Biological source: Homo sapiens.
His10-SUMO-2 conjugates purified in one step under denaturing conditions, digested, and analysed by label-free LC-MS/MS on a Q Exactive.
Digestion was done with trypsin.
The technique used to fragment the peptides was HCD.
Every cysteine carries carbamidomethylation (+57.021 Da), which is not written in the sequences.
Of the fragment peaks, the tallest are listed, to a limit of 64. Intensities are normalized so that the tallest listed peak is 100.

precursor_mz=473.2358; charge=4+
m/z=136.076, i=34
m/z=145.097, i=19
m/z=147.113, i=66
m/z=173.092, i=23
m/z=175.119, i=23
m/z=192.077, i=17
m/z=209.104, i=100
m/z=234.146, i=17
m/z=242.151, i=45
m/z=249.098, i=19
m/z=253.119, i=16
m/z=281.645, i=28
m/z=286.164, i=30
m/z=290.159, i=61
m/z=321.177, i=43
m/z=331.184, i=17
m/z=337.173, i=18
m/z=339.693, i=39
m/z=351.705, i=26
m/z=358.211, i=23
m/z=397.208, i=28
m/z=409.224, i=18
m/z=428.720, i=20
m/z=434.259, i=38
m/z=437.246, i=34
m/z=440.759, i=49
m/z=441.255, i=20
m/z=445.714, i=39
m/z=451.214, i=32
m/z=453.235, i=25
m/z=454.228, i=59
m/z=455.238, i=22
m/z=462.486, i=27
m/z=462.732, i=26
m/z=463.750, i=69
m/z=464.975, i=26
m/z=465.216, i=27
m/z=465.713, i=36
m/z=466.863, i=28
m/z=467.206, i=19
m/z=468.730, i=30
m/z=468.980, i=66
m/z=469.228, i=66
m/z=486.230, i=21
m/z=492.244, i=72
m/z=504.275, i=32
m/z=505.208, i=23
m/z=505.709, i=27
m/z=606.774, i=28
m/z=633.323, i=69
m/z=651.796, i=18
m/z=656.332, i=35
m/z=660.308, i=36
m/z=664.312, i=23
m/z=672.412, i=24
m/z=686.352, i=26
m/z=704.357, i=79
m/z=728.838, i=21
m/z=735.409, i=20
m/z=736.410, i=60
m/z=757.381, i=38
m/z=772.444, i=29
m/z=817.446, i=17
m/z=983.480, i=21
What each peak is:
- y1, 147.113
- y2, 234.146
- b4-NH3²⁺, 281.645
- y5²⁺, 286.164
- b4²⁺, 290.159
- y3, 321.177
- b5-NH3²⁺, 331.184
- b2, 337.173
- b5²⁺, 339.693
- b6²⁺, 397.208
- y4, 434.259
- b7-NH3²⁺, 445.714
- b3, 451.214
- b7²⁺, 454.228
- precursor-H2O⁴⁺, 468.730
- precursor-NH3⁴⁺, 468.980
- precursor-NH3⁴⁺+i, 469.228
- b12³⁺, 486.230
- y9²⁺, 492.244
- y11²⁺, 606.774
- b11-NH3²⁺, 651.796
- b11²⁺, 660.308
- y6, 686.352
- b12²⁺, 728.838
- y7, 757.381
- y9, 983.480
Assignment: (carb)-RHNKVDNPEADHLSSK
Chance of being right: 99%
Other contenders: none in contention
PTMs: carbamylation on the N-terminus
Molecular formula: C77H124N28O28
Precursor mass error: +0.1 ppm
Intensity explained: 44%
Protein match: MAX gene-associated protein (MGA, Q8IWI9)
Location: 429-444
Observed mass: 1888.914 Da
Residues the ladder does not order: R1-H2, P8-E9